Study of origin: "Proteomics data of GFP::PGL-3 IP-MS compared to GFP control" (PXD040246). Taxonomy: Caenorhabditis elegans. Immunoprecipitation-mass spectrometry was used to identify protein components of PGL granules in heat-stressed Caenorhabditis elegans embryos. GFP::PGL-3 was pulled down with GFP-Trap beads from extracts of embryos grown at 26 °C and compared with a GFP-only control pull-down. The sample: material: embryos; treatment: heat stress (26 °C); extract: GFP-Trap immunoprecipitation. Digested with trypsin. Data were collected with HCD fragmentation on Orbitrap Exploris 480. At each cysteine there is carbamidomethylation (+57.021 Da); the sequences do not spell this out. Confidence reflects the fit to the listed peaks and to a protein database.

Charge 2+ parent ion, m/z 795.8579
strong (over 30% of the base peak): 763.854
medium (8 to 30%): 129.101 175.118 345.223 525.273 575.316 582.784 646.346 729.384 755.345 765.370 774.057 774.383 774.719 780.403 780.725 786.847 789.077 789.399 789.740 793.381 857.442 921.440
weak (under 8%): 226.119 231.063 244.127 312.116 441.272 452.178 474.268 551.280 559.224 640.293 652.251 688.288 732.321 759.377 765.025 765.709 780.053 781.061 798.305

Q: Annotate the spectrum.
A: 175.118 is y1 +R, 345.223 is y3 +AV, 474.268 is y4 +E, 575.316 is y5 +T, 646.346 is y6 +A, 793.381 is y7 +M(ox), 921.440 is y8 +Q, 525.273 is y9++ +K, 582.784 is y10++ +D, 640.293 is y11++ +D, 312.116 is b3 +(pyro)-QAE, 559.224 is b10++, 729.384 is y7-CH4SO, 857.442 is y8-CH4SO, 652.251 is b6-H2O, 763.854 is p-CH4SO++, 786.847 is p-H2O++

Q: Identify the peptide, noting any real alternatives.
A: {"(pyro)-QAEDDKQM(ox)ATEAVR": "99%"}

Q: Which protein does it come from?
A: Laminin-like protein lam-2 (lam-2, Q18823), residues 1502 to 1515.

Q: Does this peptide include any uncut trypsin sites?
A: The chain stayed uncut after K6, which makes 1.